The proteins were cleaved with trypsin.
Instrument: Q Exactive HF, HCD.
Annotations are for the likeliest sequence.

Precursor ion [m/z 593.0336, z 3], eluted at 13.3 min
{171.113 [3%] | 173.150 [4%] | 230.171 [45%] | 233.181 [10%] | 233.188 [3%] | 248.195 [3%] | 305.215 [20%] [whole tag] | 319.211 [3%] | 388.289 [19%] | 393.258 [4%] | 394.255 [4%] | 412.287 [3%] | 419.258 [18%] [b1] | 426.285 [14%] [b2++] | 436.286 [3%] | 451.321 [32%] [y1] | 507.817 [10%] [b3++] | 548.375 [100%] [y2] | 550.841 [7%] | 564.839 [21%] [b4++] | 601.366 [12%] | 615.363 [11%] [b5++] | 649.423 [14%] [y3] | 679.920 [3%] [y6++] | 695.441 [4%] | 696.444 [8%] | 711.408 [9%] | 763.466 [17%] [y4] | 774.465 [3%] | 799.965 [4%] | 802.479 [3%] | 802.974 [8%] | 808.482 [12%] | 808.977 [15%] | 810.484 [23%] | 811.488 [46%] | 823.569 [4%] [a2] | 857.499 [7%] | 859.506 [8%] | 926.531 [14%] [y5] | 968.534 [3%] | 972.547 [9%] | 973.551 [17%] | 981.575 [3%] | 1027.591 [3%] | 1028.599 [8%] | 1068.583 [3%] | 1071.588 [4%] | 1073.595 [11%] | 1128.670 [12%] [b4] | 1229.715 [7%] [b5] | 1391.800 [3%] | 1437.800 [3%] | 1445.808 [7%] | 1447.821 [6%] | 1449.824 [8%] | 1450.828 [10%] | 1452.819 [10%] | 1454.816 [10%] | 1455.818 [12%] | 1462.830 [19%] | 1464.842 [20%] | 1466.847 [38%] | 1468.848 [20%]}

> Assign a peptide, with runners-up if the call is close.
- [+304.2071]-NK[+304.2071]YNTPK[+304.2071] (0.99)

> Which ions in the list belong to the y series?
y1, y2, y3, y4, y5 and y6.

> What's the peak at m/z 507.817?
The ion b3++ gives the peak at m/z 507.817; it corresponds to the first 3 residues (NKY), charge 2+.

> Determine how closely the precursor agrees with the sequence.
A theoretical m/z of 593.0311 puts the error at +4.2 ppm.

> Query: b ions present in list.
b1, b2, b3, b4 and b5.